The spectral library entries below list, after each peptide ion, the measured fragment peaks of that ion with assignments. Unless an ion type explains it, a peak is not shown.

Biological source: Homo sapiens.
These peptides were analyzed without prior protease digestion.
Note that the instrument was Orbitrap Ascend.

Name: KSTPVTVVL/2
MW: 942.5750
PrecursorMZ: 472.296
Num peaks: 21
132.102 18 y1
173.129 4 internal VT-CO
198.124 2 b2-H2O
201.123 2 internal VT
231.170 26 y2
280.166 5 internal TPV-H2O
298.177 4 internal TPV
317.183 3 b3
357.213 2 b7++
397.245 7 internal PVTV
495.291 2 b5-H2O
496.314 3 internal PVTVV
513.303 6 b5
596.341 54 b6-H2O
614.351 33 b6
685.427 8 a7
695.410 43 b7-H2O
713.420 100 b7
784.493 3 a8
794.479 8 b8-H2O
812.491 33 b8
Confidence: 0.99

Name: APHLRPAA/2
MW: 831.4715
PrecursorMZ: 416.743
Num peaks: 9
110.070 20 imm(H)
141.102 9 a2
169.097 6 b2
258.145 7 y3
332.698 100 y6++
381.224 43 y7++
414.246 11 y4
527.331 57 y5
664.389 49 y6
Confidence: 0.99

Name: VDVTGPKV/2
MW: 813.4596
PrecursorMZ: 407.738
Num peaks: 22
127.087 3 internal GP-CO
155.082 2 internal GP
173.129 2 internal VT-CO
183.113 4 internal VT-H2O
187.108 18 a2
201.124 3 internal VT
215.103 21 b2
226.155 22 internal PK
246.182 4 y2
283.177 12 internal GPK
314.171 2 b3
316.150 2 internal DVT
343.235 15 y3
382.245 2 y4-H2O
384.225 4 internal TGPK
400.256 25 y4
483.292 4 y5-H2O
501.304 58 y5
582.363 3 y6-H2O
600.372 58 y6
697.386 8 b7
715.399 100 y7
Confidence: 0.99